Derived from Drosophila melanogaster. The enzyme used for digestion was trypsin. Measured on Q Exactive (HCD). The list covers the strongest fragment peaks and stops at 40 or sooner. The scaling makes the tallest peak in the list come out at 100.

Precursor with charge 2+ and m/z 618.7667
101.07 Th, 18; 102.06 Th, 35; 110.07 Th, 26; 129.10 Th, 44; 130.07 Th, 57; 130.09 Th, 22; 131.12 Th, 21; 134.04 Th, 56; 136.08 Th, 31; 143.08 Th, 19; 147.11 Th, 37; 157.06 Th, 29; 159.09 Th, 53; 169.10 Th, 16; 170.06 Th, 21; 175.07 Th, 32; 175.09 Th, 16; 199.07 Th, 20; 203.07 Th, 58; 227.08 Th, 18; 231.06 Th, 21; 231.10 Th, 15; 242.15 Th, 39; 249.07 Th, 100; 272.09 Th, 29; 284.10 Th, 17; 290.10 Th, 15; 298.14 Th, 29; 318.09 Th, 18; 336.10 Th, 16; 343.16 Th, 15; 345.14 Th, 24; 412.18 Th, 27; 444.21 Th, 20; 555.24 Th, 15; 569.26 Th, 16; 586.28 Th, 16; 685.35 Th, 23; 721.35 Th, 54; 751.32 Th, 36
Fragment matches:
101.07: imm Q
102.06: imm E
134.04: y1
231.06: y2-H2O
242.15: b2
249.07: y2
272.09: internal-SSD-H2O
290.10: internal-SSD
318.09: y3-H2O
336.10: y3
343.16: internal-ENV
345.14: internal-TEN
444.21: internal-TENV
586.28: b5
685.35: b6
Sequences that fit:
1) LQTENVESSDD | high
Modifications: none
Elemental formula: C48H77N13O25
Monoisotopic mass: 1235.5154 Da
Precursor mass error: +2.8 ppm
Share of listed intensity explained: 38%
Cleavages seen: 6 of 10
Protein's organism: Drosophila melanogaster
Observed mass: 1235.519 Da
Order not fixed by the main ion series: L1-Q2, T3-N5, E7-S8